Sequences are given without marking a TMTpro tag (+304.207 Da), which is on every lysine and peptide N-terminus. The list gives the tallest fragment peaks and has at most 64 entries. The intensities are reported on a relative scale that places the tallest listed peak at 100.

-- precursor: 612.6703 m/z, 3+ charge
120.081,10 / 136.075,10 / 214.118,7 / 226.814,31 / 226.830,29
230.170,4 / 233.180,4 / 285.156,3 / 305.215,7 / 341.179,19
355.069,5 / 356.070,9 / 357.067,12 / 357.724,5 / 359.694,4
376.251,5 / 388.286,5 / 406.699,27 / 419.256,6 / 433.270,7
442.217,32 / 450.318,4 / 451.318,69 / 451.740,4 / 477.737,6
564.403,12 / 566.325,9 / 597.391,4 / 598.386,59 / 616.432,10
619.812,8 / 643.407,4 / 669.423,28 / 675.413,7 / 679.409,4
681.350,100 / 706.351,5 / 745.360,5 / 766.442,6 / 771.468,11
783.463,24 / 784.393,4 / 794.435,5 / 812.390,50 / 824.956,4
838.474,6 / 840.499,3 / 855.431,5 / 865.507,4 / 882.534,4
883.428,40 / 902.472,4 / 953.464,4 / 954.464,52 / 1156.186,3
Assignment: NFDMAAVNAFK
Reliability: 99%
Mods: only the fixed ones; Formula: C71[13C]14H132N16[15N]4O22S; Theoretical neutral mass: 1834.9897 Da; Matched intensity: 60%; Protein: TonB protein (tonB, Q6MPT2); Taxon: Bdellovibrio bacteriovorus; Observed mass: 1834.989 Da
Peak identities:
mz,ion
451.318,y1
598.386,y2
669.423,y3
783.463,y4
882.534,y5
419.256,b1
566.325,b2
681.350,b3
812.390,b4
883.428,b5
954.464,b6
766.442,y4-17
865.507,y5-17
784.393,a4
855.431,a5
214.118,internal VN
285.156,internal AVN
120.081,imm F
305.215,cleaved tag

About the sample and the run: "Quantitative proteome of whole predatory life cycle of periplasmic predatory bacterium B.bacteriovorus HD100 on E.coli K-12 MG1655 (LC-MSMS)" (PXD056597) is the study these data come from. The sample derives from Bdellovibrio bacteriovorus HD100. The sample: strain: HD100 and K-12 MG1655; material: cell pellet; genotype: wild type; medium: Ca/HEPES buffer. Enzyme: trypsin. The experiment used Orbitrap Fusion Lumos as its mass spectrometer.